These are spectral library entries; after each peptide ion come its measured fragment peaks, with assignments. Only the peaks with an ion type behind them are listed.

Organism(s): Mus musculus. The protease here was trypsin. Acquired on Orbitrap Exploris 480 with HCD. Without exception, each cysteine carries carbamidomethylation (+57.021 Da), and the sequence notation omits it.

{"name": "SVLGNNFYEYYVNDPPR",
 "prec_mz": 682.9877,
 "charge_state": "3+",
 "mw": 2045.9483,
 "data": [[120.0806, 19, "immonium F"], [136.0755, 93, "immonium Y"], [159.1127, 25, "a_2"], [175.1188, 23, "y_1"], [187.1072, 11, "b_2"], [265.1178, 2, "YE-CO internal"], [272.1730, 8, "y_2"], [293.1136, 5, "YE internal"], [351.2124, 5, "y_3-H2O"], [352.1971, 8, "y_3-NH3"], [369.2240, 100, "y_3"], [433.1854, 2, "GNNF internal"], [484.2531, 3, "y_4"], [568.2721, 4, "b_6-NH3"], [585.3058, 3, "b_6"], [598.2927, 14, "y_5"], [697.3615, 16, "y_6"], [714.3598, 3, "b_7-H2O"], [715.3487, 5, "b_7-NH3"], [732.3679, 4, "b_7"], [860.4252, 10, "y_7"], [1007.4515, 3, "b_9-NH3"], [1023.4825, 6, "y_8"], [1152.5275, 5, "y_9"], [1315.6019, 3, "y_10"]]}
Assignment confidence: 99%